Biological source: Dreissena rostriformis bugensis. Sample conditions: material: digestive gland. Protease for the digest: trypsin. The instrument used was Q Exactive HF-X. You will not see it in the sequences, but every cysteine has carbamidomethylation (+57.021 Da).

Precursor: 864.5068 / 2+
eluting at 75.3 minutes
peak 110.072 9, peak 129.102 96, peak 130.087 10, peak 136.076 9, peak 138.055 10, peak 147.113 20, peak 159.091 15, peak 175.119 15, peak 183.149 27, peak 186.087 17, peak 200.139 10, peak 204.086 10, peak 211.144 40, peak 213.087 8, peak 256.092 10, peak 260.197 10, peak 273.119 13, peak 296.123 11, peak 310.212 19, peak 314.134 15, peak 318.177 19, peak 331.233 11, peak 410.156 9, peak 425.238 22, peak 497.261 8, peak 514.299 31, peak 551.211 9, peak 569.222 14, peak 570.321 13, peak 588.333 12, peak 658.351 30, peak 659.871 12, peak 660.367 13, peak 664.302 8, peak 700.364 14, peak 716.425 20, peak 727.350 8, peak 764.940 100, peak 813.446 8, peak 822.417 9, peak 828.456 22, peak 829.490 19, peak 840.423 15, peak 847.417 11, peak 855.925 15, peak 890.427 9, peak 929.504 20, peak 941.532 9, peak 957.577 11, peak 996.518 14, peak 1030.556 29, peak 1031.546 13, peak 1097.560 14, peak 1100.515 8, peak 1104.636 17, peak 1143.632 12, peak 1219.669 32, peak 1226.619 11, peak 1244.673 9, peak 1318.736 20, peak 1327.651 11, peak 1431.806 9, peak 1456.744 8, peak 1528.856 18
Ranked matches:
* AKPLVDFQIKEQALK, 0.99
Modified residues: none
Elemental formula: C80H134N20O22
Calculated mass: 1726.9982 Da
Precursor mass error: +0.5 ppm
Share of listed intensity explained: 44%
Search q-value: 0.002
Precursor neutral mass: 1726.999 Da
Termini: one end was not made by the enzyme
Order not fixed by the main ion series: A1-K2, Q8-I9, E11-Q12
Identified fragments:
764.940: y(13)++
129.102: y(1)-H2O
1219.669: y(10)
425.238: internal PLVD
1318.736: y(11)
147.113: y(1)
716.425: y(6)
310.212: internal PLV
1528.856: y(13)
1104.636: y(9)
700.364: internal PLVDFQ
660.367: y(11)++ iso1
570.321: y(5)-H2O
659.871: y(11)++
588.333: y(5)
331.233: y(3)
957.577: y(8)
260.197: y(2)
200.139: b(2)
130.087: y(1)-NH3
1431.806: y(12)